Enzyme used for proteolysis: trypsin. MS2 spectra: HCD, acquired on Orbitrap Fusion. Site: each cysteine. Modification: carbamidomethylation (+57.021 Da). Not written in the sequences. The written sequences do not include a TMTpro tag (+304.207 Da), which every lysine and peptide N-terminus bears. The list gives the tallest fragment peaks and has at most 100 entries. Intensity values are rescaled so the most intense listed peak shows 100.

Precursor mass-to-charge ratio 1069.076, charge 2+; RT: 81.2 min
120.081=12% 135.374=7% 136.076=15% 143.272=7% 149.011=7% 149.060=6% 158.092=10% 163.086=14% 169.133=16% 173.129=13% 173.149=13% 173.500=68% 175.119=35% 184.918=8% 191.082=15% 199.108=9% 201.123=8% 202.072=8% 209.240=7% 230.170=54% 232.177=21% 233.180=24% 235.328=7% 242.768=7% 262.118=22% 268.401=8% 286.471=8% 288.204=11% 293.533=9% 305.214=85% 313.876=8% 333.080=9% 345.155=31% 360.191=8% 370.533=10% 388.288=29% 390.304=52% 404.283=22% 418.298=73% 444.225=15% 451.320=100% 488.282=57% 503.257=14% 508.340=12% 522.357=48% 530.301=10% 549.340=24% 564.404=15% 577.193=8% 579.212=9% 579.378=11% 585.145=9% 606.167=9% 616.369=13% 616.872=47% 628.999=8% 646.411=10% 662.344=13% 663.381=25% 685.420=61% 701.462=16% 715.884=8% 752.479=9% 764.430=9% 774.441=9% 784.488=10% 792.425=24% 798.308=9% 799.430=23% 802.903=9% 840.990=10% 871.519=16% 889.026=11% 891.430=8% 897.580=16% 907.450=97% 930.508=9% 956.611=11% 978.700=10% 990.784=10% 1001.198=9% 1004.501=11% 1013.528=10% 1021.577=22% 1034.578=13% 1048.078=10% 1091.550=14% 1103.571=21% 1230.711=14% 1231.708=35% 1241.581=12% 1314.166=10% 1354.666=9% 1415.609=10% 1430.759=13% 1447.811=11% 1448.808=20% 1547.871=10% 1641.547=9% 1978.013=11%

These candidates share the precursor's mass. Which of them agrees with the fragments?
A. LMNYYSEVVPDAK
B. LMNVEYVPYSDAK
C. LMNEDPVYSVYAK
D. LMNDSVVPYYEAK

C
In terms of matched b and y ions, the counts are 5 for A, 5 for B, 14 for C and 5 for D.

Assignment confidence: very strong
Explained peaks: 451.32 y1+; 907.45 b5+; 305.21 cleaved tag; 418.30 b1+; 685.42 y3+; 390.30 a1+; 522.36 y2+; 663.38 b3+; 792.43 b4+; 549.34 b2+; 1103.57 b7+; 871.52 y5+; 136.08 imm(Y); 1230.71 y8+; 1034.58 y6+; 1004.50 b6+; 784.49 y4+; 764.43 a4+; 360.19 int(PVY)